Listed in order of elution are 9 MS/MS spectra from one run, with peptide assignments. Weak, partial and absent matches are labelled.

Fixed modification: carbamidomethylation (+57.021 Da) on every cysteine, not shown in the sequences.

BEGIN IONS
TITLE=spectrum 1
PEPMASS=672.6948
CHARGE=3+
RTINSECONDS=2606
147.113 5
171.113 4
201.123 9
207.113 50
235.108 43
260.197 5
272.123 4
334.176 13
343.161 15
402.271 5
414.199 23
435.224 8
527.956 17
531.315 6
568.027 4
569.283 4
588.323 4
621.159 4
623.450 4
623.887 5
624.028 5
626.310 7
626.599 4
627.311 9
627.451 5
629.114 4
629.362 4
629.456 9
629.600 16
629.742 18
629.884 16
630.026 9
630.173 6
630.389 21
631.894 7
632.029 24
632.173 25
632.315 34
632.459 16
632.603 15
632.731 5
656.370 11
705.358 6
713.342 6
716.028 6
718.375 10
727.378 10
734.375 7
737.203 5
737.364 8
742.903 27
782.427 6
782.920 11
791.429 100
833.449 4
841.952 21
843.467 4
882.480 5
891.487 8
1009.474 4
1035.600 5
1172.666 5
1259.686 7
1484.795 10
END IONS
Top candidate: SFVTPPQSHFVRVSTAQK (90%)
Mods: none | Theoretical neutral mass: 2015.0589 Da | Explained intensity: 42%
Peak assignments: 147.113 y1; 201.123 int VT; 207.113 a2; 235.108 b2; 334.176 b3; 435.224 b4; 742.903 y13++; 782.427 y14-H2O++; 782.920 y14-NH3++; 791.429 y14++; 841.952 y15++; 882.480 y16-H2O++; 891.487 y16++; 1035.600 y9; 1259.686 y11; 1484.795 y13

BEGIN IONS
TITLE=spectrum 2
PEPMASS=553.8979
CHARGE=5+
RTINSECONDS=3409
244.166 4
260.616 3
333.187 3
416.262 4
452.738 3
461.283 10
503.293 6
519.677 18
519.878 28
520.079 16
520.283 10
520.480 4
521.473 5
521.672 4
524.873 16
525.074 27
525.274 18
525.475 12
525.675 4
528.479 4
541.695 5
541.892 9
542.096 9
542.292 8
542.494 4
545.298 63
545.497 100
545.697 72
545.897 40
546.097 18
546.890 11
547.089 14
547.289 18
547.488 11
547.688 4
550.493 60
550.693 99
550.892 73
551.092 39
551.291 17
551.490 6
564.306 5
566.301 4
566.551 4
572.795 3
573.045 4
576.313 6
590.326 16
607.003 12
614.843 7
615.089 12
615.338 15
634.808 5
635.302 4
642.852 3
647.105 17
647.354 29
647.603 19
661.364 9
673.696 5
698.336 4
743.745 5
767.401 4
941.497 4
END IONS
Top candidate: [Carbamyl]-HEARPLAELRNQSVREFLDGTRK (60%)
Peak assignments: 260.616 b4-NH3++; 461.283 y4; 550.493 p-NH3^5; 550.693 p-NH3^5 isotope; 550.892 p-NH3^5 2nd isotope; 551.092 p-NH3^5 3rd isotope; 576.313 y5; 607.003 y15+++; 673.696 y17+++; 743.745 y19+++

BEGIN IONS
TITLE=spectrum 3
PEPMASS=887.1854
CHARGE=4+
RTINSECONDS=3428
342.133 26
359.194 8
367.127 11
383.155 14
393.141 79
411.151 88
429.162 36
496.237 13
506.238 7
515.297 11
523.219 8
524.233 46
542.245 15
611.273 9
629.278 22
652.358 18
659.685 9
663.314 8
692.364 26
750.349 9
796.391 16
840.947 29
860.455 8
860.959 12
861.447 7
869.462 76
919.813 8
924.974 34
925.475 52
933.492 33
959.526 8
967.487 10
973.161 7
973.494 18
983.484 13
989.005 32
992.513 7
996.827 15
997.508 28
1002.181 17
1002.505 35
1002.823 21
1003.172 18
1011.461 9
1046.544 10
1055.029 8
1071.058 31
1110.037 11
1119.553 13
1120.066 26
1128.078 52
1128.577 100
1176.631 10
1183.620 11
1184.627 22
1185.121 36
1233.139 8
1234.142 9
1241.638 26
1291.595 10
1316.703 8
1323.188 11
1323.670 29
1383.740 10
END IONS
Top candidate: [Gln->pyro-Glu]-QETSLSGSQYNINFQQGPSISLHSGLHHRPDK (99%)
Mods: cyclisation to pyroglutamate on the N-terminus | Theoretical neutral mass: 3544.7084 Da | Explained intensity: 70%
Peak assignments: 342.133 b3; 359.194 y3; 411.151 b4-H2O; 429.162 b4; 515.297 y4; 524.233 b5-H2O; 542.245 b5; 611.273 b6-H2O; 629.278 b6; 652.358 y5; 692.364 y12++; 840.947 y15++; 860.455 y16-H2O++; 860.959 y16-NH3++; 869.462 y16++; 924.974 y17-NH3++; 925.475 y17-NH3++ isotope; 933.492 y17++; 959.526 y8; 973.161 y26+++; 973.494 y26+++ isotope; 989.005 y18-NH3++; 997.508 y18++; 1002.181 y27+++; 1046.544 y9; 1071.058 y19++; 1119.553 y20-NH3++; 1128.078 y20++; 1128.577 y20++ isotope; 1183.620 y10; 1184.627 y21++; 1185.121 y21++ isotope; 1233.139 y22-NH3++; 1241.638 y22++; 1291.595 b12; 1323.188 y23++; 1383.740 y12

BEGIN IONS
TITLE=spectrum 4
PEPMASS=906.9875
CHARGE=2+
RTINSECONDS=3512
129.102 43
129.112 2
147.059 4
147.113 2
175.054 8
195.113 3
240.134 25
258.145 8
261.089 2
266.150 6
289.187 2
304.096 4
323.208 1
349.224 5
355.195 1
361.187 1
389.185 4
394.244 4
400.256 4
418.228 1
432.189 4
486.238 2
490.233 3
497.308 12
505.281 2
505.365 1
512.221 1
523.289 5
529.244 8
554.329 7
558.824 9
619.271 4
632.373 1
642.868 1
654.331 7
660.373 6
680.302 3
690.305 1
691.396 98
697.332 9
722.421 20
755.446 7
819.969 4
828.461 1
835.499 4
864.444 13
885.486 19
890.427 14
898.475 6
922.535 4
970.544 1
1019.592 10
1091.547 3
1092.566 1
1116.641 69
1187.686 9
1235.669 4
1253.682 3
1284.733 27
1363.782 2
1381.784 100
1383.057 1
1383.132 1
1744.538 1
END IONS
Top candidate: [Carbamyl]-MEKPPAPPSLPAGPPGVK (99%)
Mods: carbamylation on the N-terminus | Theoretical neutral mass: 1811.9604 Da | Explained intensity: 84%
Peak assignments: 129.102 y1-H2O; 147.059 a1; 147.113 y1; 175.054 b1; 195.113 int PP; 240.134 int EK-H2O; 258.145 int EK; 266.150 int PPA; 304.096 b2; 323.208 int KPP; 355.195 int EKP; 394.244 int KPPA; 400.256 y4; 432.189 b3; 497.308 y5; 512.221 b4-NH3; 523.289 int PSLPAG; 529.244 b4; 554.329 y6; 558.824 y12++; 642.868 y14++; 680.302 b6-NH3; 691.396 y15++; 697.332 b6; 722.421 y8; 755.446 y16++; 819.969 y17++; 835.499 y9; 898.475 p-NH3++; 922.535 y10; 1019.592 y11; 1091.547 b10; 1116.641 y12; 1187.686 y13; 1284.733 y14; 1363.782 y15-H2O; 1381.784 y15

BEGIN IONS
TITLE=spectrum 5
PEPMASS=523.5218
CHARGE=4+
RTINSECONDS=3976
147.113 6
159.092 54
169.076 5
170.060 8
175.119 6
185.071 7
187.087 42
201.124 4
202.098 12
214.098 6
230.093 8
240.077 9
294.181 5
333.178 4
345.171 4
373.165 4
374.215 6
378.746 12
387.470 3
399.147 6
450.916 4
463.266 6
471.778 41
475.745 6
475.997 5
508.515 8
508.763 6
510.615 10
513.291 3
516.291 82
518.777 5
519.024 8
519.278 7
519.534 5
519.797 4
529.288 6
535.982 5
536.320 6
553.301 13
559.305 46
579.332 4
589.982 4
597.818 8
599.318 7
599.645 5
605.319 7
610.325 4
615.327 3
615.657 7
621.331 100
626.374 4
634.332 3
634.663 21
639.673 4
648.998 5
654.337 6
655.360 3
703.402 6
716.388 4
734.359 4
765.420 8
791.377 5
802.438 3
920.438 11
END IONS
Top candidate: [Carbamyl]-WWEPVRHDGELLRGAAR (99%)
Mods: carbamylation on the N-terminus | Theoretical neutral mass: 2090.0558 Da | Explained intensity: 60%
Peak assignments: 159.092 imm W; 175.119 y1; 202.098 a1; 230.093 b1; 374.215 y4; 378.746 y7++; 387.470 y14++++; 450.916 y12+++; 463.266 y9-NH3++; 471.778 y9++; 513.291 y5-NH3; 516.291 y14+++; 519.024 p-H2O++++; 519.278 p-H2O++++ isotope; 519.534 p-H2O++++ 2nd isotope; 529.288 y10++; 559.305 y15+++; 597.818 y11++; 605.319 int PVRHD; 621.331 y16+++; 626.374 y6-NH3; 765.420 y14-NH3++

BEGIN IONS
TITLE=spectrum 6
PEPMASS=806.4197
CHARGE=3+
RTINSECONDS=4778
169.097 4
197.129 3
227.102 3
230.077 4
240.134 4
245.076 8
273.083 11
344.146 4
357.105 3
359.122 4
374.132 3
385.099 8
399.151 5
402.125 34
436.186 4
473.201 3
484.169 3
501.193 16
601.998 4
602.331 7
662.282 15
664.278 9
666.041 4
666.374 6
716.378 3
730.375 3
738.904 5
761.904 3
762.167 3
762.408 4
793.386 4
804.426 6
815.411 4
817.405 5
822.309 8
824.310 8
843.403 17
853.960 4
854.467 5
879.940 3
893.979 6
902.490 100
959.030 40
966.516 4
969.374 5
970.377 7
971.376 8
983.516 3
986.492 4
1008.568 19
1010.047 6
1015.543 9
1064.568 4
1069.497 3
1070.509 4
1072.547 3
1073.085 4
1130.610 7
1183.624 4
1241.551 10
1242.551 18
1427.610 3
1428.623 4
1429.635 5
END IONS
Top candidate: [Carbamyl]-NDEVLPVMYIHRQSAYLLGR (90%)
Mods: carbamylation on the N-terminus | Theoretical neutral mass: 2416.2321 Da | Explained intensity: 55%
Peak assignments: 197.129 int PV; 245.076 int DE; 273.083 b2; 344.146 int DEV; 374.132 a3; 385.099 b3-NH3; 402.125 b3; 473.201 a4; 484.169 b4-NH3; 501.193 b4; 738.904 y12++; 762.408 y7-NH3; 804.426 y13++; 853.960 y14++; 854.467 y14++ isotope; 893.979 y15-NH3++; 902.490 y15++; 959.030 y16++; 1008.568 y17++; 1064.568 y18-NH3++; 1073.085 y18++; 1183.624 y10-NH3
Another precursor seems to contribute: CLRLTSEPEGDWFCPECEK (3+, m/z 805.01): 436.186 y3; 662.282 y5; 822.309 y6; 969.374 y7

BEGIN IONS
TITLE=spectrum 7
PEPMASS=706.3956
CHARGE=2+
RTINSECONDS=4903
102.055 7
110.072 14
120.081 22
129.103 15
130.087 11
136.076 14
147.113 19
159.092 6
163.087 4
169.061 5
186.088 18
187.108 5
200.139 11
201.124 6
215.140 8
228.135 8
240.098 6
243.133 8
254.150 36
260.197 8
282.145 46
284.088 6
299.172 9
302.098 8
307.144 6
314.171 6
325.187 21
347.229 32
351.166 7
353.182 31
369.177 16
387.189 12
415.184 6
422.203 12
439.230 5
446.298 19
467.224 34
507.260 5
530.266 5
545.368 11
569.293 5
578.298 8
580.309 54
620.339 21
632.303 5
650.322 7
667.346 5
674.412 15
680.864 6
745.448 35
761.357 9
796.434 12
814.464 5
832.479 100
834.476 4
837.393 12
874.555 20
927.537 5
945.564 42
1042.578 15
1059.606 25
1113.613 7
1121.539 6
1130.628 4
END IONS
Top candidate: [Gln->pyro-Glu]-QGIANLSAEVVSLK (99%)
Mods: cyclisation to pyroglutamate on the N-terminus | Theoretical neutral mass: 1410.7718 Da | Explained intensity: 71%
Peak assignments: 102.055 imm E; 129.103 y1-H2O; 130.087 y1-NH3; 147.113 y1; 169.061 b2; 186.088 int AN; 187.108 int VS; 200.139 int NL-CO; 201.124 int LS; 228.135 int NL; 254.150 a3; 260.197 y2; 282.145 b3; 299.172 int IAN; 325.187 a4; 347.229 y3; 353.182 b4; 387.189 int SAEV; 439.230 a5; 446.298 y4; 467.224 b5; 545.368 y5; 580.309 b6; 650.322 b7-NH3; 667.346 b7; 674.412 y6; 745.448 y7; 814.464 y8-H2O; 832.479 y8; 945.564 y9; 1042.578 y10-NH3; 1059.606 y10; 1113.613 y11-NH3

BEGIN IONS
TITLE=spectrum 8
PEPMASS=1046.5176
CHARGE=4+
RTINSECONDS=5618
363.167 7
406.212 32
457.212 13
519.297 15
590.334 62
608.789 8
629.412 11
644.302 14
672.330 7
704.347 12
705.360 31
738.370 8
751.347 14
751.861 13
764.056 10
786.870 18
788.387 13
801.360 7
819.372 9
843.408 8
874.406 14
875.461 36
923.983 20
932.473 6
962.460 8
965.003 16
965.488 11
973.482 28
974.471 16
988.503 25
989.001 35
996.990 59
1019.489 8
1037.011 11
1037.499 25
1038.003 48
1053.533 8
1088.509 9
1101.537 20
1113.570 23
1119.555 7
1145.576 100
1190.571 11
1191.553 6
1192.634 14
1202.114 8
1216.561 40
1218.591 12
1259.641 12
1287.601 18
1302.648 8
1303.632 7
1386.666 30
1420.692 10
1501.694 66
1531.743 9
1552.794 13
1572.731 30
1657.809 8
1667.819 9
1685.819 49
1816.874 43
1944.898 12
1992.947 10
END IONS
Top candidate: AFGSPMIDLSSPVGGSYNLPSLPDIDCSSTIM[Oxidation]LDNIVRK (90%)
Mods: oxidation on M32 | Theoretical neutral mass: 4182.0323 Da | Explained intensity: 25%
Peak assignments: 363.167 b4; 457.212 int PMID; 629.412 y5; 704.347 b7; 764.056 y20+++; 801.360 b8-H2O; 819.372 b8; 996.990 y17++; 1019.489 b10; 1053.533 y18++; 1088.509 b11-H2O; 1113.570 y20-CH4SO++; 1145.576 y20++; 1202.114 y21++; 1302.648 b13; 1552.794 y13; 1667.819 y14; 1992.947 y17

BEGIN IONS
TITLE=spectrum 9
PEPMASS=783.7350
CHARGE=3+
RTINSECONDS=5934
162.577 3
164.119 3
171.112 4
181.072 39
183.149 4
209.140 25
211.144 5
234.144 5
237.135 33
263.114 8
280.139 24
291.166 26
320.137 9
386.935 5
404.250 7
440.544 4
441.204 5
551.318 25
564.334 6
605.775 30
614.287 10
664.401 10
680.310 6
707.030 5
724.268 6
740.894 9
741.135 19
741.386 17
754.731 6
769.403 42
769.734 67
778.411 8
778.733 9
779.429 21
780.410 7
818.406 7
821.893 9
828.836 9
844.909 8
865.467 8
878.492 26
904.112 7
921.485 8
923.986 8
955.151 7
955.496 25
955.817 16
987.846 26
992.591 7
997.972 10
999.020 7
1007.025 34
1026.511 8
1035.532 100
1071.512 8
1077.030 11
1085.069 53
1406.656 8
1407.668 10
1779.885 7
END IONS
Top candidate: [Carbamyl]-HVGPSGRFTMNMLVDIFLGSK (99%)
Mods: carbamylation on the N-terminus | Theoretical neutral mass: 2348.1769 Da | Explained intensity: 45%
Peak assignments: 171.112 int LG; 181.072 b1; 234.144 y2; 280.139 b2; 291.166 y3; 404.250 y4; 551.318 y5; 605.775 b11-NH3++; 614.287 b11++; 664.401 y6; 779.429 y7; 878.492 y8; 1007.025 y18++; 1026.511 y19-H2O++; 1035.532 y19++; 1085.069 y20++

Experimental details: The sample was obtained from Homo sapiens. Experimental condition: strain: U2OS; treatment: hydroxyurea; time: 24 h; extract: His10-SUMO-2 conjugate purification (denaturing). Digestion enzyme: trypsin. Peptide fragmentation: HCD.